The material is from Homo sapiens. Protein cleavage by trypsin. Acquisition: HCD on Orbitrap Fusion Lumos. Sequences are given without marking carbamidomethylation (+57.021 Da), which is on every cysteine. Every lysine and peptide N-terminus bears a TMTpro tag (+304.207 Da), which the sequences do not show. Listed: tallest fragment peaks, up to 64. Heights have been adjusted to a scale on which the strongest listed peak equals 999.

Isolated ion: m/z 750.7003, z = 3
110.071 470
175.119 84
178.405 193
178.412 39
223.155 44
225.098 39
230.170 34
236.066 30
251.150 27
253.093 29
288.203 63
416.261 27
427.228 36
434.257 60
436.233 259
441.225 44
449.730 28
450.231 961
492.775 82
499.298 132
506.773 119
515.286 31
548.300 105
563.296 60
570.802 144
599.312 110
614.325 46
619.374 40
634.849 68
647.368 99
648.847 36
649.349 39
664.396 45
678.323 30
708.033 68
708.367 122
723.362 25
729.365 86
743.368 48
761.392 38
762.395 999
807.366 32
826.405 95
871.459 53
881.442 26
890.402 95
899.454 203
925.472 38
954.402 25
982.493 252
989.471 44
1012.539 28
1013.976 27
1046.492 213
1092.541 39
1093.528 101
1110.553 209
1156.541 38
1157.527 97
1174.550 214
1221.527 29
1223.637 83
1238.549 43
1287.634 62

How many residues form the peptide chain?
It contains 16 residues.

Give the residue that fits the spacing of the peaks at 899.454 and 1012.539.
Gap: 113.085 | Match: leucine or isoleucine (L/I) | Residue mass: 113.084

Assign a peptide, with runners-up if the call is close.
ENVDHIQGVM[Oxidation]EDM[Oxidation]QLR, 0.99

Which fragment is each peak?
- 175.119: y1 +R
- 288.203: y2 +L
- 416.261: y3 +Q
- 563.296: y4 +M[Oxidation]
- 678.323: y5 +D
- 807.366: y6 +E
- 954.402: y7 +M[Oxidation]
- 1238.549: y10 +QGV
- 434.257: b1 +E
- 548.300: b2 +N
- 647.368: b3 +V
- 762.395: b4 +D
- 899.454: b5 +H
- 450.231: b5^2+
- 1012.539: b6 +I
- 506.773: b6^2+
- 570.802: b7^2+ +Q
- 599.312: b8^2+ +G
- 648.847: b9^2+ +V
- 499.298: y4-64
- 614.325: y5-64
- 743.368: y6-64
- 890.402: y7-64
- 989.471: y8-64
- 1046.492: y9-64
- 1174.550: y10-64
- 1221.527: y10-17
- 1287.634: y11-64
- 881.442: b5-18
- 441.225: b5-18^2+
- 619.374: a3
- 871.459: a5
- 729.365: precursor-64^3+
- 223.155: internal HI-28
- 225.098: internal DH-28
- 251.150: internal HI
- 253.093: internal DH
- 436.233: internal HIQG
- 110.071: immonium H
- 649.349: b9^2+ 13C

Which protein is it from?
SEC14 domain and spectrin repeat-containing protein 1 (SESTD1, Q86VW0), residues 463 to 478.

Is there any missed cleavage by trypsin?
No, none.